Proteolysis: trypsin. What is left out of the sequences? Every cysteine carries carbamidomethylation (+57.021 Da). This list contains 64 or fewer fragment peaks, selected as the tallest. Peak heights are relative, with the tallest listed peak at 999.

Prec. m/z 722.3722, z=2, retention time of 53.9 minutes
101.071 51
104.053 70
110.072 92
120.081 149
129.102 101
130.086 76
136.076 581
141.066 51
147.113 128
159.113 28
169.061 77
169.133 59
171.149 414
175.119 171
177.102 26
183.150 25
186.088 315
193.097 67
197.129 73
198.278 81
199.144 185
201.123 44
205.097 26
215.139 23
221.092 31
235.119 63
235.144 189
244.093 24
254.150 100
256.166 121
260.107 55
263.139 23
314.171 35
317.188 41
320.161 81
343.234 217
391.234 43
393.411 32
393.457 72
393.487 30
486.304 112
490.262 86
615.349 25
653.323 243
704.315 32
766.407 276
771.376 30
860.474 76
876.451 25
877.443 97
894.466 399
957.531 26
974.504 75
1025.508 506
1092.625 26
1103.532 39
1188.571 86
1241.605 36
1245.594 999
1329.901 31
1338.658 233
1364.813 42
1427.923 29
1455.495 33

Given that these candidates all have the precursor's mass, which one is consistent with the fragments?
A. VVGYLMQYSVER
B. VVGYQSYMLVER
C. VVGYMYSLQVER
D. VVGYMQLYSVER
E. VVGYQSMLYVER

Selected: D, VVGYMQLYSVER. Number of matched b and y ions: 8 for A, 6 for B, 7 for C, 10 for D and 6 for E.

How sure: high, 99%
Fragment assignments:
  1245.594 y10+
  136.076 imm(Y)
  1025.508 y8+
  171.149 a2+
  894.466 y7+
  766.407 y6+
  653.323 y5+
  199.144 b2+
  175.119 y1+
  256.166 b3+
  877.443 y7-NH3+
  1188.571 y9+
  490.262 y4+
  320.161 int(VGY)
  104.053 imm(M)
  193.097 int(GY-CO)
  260.107 int(MQ)
  101.071 imm(Q)
  221.092 int(GY)
  876.451 y7-H2O+